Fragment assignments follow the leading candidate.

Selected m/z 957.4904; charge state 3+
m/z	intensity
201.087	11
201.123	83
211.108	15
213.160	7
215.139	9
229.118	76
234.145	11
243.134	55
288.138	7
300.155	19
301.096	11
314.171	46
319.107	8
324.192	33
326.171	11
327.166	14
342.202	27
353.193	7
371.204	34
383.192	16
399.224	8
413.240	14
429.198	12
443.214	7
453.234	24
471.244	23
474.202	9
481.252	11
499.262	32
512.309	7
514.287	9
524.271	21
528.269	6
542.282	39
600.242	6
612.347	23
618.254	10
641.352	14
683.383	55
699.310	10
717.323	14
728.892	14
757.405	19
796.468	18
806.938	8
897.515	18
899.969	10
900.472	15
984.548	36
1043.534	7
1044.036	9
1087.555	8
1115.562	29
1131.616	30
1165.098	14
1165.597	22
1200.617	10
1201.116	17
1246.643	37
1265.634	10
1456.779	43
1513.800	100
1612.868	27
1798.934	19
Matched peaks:
1513.800: y14
201.123: a2
229.118: b2
243.134: int LE
683.383: y6
314.171: int LEA
1456.779: y13
542.282: b5
1246.643: y11
984.548: y9
371.204: y3
324.192: b3-H2O
499.262: y4
1131.616: y10
1115.562: y21^2
342.202: b3
1612.868: y15
453.234: b4-H2O
612.347: y5
471.244: b4
1165.597: y22^2 13C
524.271: b5-H2O
1798.934: y17
757.405: y14^2
300.155: int EAV
796.468: y7
897.515: y8
1201.116: y23^2 13C
383.192: int EVGP
900.472: y17^2 13C
211.108: b2-H2O
413.240: int VLEA
728.892: y13^2
1165.098: y22^2
641.352: b6
326.171: int PID
301.096: int GSC(pam)-H2O
201.087: int EA
234.145: y2
481.252: y4-H2O
899.969: y17^2
1200.617: y23^2
1044.036: y19^2 13C
215.139: int TI
514.287: a5
474.202: int C(pam)LGE
806.938: y15^2
319.107: int GSC(pam)
399.224: int LGEV
288.138: int C(pam)L
1043.534: y19^2
353.193: y3-H2O
213.160: int VL
Interpretation: EVLEAVGSC(pam)LGEVGPIDFSTIAIQHSK
Confidence: 0.75
Measured neutral mass: 2869.449 Da

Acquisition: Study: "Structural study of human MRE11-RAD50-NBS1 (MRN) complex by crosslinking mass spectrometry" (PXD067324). The sample was taken from Homo sapiens. Sample conditions: material: purified recombinant MRN complex with ATM and DNA; strain: Expi293F (expression host); treatment: BS3 crosslinking with 80 bp dsDNA, ATP and ATM; extract: in-gel trypsin digest. The protease here was trypsin. Data were collected on Orbitrap Exploris 480. Fragment m/z values are singly charged equivalents where a charge could be assigned, and as recorded otherwise.